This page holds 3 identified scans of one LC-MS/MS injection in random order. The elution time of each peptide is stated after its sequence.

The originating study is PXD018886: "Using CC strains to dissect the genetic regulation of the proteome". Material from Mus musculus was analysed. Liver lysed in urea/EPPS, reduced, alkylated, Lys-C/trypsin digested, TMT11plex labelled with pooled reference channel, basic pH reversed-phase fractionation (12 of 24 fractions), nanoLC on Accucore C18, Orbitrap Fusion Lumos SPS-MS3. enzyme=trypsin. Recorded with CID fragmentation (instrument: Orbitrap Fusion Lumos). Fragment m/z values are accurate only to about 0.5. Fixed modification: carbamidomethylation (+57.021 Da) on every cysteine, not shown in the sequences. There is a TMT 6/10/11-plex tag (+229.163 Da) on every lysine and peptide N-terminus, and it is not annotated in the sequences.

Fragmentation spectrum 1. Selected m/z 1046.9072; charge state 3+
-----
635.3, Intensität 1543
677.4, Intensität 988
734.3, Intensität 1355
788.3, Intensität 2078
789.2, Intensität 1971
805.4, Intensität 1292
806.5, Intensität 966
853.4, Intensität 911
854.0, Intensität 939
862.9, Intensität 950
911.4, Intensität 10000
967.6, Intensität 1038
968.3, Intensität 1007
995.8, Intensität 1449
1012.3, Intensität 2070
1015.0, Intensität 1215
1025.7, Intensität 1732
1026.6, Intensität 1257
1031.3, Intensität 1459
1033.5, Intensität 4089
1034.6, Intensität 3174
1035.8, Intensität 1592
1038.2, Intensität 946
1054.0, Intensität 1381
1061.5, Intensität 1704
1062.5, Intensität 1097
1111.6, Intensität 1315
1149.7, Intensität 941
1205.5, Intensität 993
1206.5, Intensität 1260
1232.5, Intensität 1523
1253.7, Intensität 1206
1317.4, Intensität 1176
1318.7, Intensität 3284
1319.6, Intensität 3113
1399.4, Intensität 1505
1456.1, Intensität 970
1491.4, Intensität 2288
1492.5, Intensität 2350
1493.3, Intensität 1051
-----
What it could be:
- LYEVAIDGKEEDLGSPTGELTSK (0.99)
What each peak is:
-----
635.3, Intensität 1543 b3+
677.4, Intensität 988 y4+
734.3, Intensität 1355 b4+
788.3, Intensität 2078 ?
789.2, Intensität 1971 ?
805.4, Intensität 1292 b5+
806.5, Intensität 966 ?
853.4, Intensität 911 b11++
854.0, Intensität 939 ?
862.9, Intensität 950 ?
911.4, Intensität 10000 b12++
967.6, Intensität 1038 b13++
968.3, Intensität 1007 ?
995.8, Intensität 1449 ?
1012.3, Intensität 2070 ?
1015.0, Intensität 1215 ?
1025.7, Intensität 1732 ?
1026.6, Intensität 1257 ?
1031.3, Intensität 1459 ?
1033.5, Intensität 4089 b7+
1034.6, Intensität 3174 b7+ iso1
1035.8, Intensität 1592 ?
1038.2, Intensität 946 ?
1054.0, Intensität 1381 y16++
1061.5, Intensität 1704 y8+
1062.5, Intensität 1097 y8+ iso1
1111.6, Intensität 1315 y17++
1149.7, Intensität 941 ?
1205.5, Intensität 993 y10+
1206.5, Intensität 1260 ?
1232.5, Intensität 1523 ?
1253.7, Intensität 1206 ?
1317.4, Intensität 1176 y21++
1318.7, Intensität 3284 y11+
1319.6, Intensität 3113 y11+ iso1
1399.4, Intensität 1505 ?
1456.1, Intensität 970 ?
1491.4, Intensität 2288 ?
1492.5, Intensität 2350 ?
1493.3, Intensität 1051 ?
-----
Retention time: 97.6 min

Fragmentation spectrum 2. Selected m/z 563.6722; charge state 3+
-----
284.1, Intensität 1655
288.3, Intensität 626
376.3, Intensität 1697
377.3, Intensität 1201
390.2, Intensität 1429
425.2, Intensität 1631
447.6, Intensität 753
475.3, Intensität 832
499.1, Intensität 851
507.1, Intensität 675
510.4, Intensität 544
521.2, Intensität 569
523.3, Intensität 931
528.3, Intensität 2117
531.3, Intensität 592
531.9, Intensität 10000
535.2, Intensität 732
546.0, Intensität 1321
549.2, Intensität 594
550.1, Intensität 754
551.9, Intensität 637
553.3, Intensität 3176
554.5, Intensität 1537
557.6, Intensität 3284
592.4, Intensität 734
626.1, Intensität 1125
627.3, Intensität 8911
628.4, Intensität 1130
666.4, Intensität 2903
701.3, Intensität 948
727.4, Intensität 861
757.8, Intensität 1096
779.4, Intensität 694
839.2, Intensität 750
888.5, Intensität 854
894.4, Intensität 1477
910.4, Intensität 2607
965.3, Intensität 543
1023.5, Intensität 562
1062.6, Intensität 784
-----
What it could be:
- QLGVPADILQHLR (0.99)
What each peak is:
-----
284.1, Intensität 1655 ?
288.3, Intensität 626 y2+
376.3, Intensität 1697 ?
377.3, Intensität 1201 ?
390.2, Intensität 1429 y6++
425.2, Intensität 1631 y3+
447.6, Intensität 753 ?
475.3, Intensität 832 ?
499.1, Intensität 851 ?
507.1, Intensität 675 ?
510.4, Intensität 544 b3-H2O+
521.2, Intensität 569 ?
523.3, Intensität 931 ?
528.3, Intensität 2117 b3+
531.3, Intensität 592 ?
531.9, Intensität 10000 y9++
535.2, Intensität 732 y4-H2O+
546.0, Intensität 1321 ?
549.2, Intensität 594 ?
550.1, Intensität 754 ?
551.9, Intensität 637 ?
553.3, Intensität 3176 y4+
554.5, Intensität 1537 y4+ iso1
557.6, Intensität 3284 p-H2O+++
592.4, Intensität 734 ?
626.1, Intensität 1125 ?
627.3, Intensität 8911 b4+
628.4, Intensität 1130 b4+ iso1
666.4, Intensität 2903 y5+
701.3, Intensität 948 b11++
727.4, Intensität 861 ?
757.8, Intensität 1096 b12++
779.4, Intensität 694 y6+
839.2, Intensität 750 ?
888.5, Intensität 854 ?
894.4, Intensität 1477 y7+
910.4, Intensität 2607 b7+
965.3, Intensität 543 ?
1023.5, Intensität 562 b8+
1062.6, Intensität 784 y9+
-----
Retention time: 88.9 min

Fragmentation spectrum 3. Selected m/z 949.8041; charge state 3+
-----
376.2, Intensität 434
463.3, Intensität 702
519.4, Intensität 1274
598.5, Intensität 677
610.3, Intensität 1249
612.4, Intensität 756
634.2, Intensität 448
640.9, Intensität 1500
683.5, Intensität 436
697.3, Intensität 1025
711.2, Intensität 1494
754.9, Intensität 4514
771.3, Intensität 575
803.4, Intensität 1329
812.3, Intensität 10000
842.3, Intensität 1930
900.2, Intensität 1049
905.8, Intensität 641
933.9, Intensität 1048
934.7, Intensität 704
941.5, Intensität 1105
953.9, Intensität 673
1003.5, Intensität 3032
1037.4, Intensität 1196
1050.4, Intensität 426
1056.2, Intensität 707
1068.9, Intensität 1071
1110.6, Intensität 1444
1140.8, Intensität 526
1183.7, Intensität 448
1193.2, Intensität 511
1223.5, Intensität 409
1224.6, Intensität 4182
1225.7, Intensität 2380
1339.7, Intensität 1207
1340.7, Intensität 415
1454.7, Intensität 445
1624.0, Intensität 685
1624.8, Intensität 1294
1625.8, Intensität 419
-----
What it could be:
- FWAHEHWGLDDPADVMTFSK (0.99)
What each peak is:
-----
376.2, Intensität 434 y1+
463.3, Intensität 702 y2+
519.4, Intensität 1274 b6++
598.5, Intensität 677 ?
610.3, Intensität 1249 y3+
612.4, Intensität 756 b7++
634.2, Intensität 448 b3+
640.9, Intensität 1500 b8++
683.5, Intensität 436 ?
697.3, Intensität 1025 b9++
711.2, Intensität 1494 y4+
754.9, Intensität 4514 b10++
771.3, Intensität 575 b4+
803.4, Intensität 1329 b11-H2O++
812.3, Intensität 10000 b11++
842.3, Intensität 1930 y5+
900.2, Intensität 1049 b5+
905.8, Intensität 641 y14++
933.9, Intensität 1048 ?
934.7, Intensität 704 ?
941.5, Intensität 1105 y6+
953.9, Intensität 673 b14++
1003.5, Intensität 3032 b15++
1037.4, Intensität 1196 b6+
1050.4, Intensität 426 ?
1056.2, Intensität 707 ?
1068.9, Intensität 1071 b16++
1110.6, Intensität 1444 b17-H2O++ or y8-NH3+
1140.8, Intensität 526 ?
1183.7, Intensität 448 ?
1193.2, Intensität 511 b18++
1223.5, Intensität 409 b7+
1224.6, Intensität 4182 y9+
1225.7, Intensität 2380 y9+ iso1
1339.7, Intensität 1207 y10+
1340.7, Intensität 415 y10+ iso1
1454.7, Intensität 445 y11+
1624.0, Intensität 685 ?
1624.8, Intensität 1294 y13+
1625.8, Intensität 419 y13+ iso1
-----
Retention time: 115.8 min